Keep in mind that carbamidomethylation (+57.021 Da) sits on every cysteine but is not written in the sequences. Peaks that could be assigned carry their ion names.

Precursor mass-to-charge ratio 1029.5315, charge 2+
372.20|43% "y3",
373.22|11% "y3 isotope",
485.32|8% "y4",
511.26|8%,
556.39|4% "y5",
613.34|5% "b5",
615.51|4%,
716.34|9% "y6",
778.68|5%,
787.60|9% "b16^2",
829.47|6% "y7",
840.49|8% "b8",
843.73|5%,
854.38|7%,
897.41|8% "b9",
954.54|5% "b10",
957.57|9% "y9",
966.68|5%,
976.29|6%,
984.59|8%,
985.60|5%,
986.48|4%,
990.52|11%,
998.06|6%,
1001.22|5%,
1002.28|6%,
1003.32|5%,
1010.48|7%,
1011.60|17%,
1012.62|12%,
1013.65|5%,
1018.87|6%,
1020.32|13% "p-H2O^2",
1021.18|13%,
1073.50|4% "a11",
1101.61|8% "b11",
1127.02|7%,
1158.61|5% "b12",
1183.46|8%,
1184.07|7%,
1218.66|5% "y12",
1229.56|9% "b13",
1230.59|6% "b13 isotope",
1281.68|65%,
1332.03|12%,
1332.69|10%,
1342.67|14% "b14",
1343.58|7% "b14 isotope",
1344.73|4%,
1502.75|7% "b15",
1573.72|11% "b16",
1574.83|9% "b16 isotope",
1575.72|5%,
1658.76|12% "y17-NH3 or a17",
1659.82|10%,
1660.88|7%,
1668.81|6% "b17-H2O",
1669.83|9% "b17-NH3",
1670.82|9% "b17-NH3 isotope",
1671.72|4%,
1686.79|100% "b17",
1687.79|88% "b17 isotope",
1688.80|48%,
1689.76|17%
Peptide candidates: {"RPEVMGGLGGFGALCALPQK": "very high, 99%"}
Molecular formula: C90H148N26O25S2
Precursor mass error: -3.2 ppm
Backbone bonds with an ion: 11 of 19
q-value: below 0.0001
Stretches of unproven order: R1-M5, G6-L8, P18-K20

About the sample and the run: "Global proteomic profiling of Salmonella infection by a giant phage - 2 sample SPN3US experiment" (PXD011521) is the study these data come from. The protein sample was treated with trypsin for digestion. MS/MS acquired on LTQ Orbitrap Velos. Fragments were measured at unit resolution, so match them within 0.5 m/z.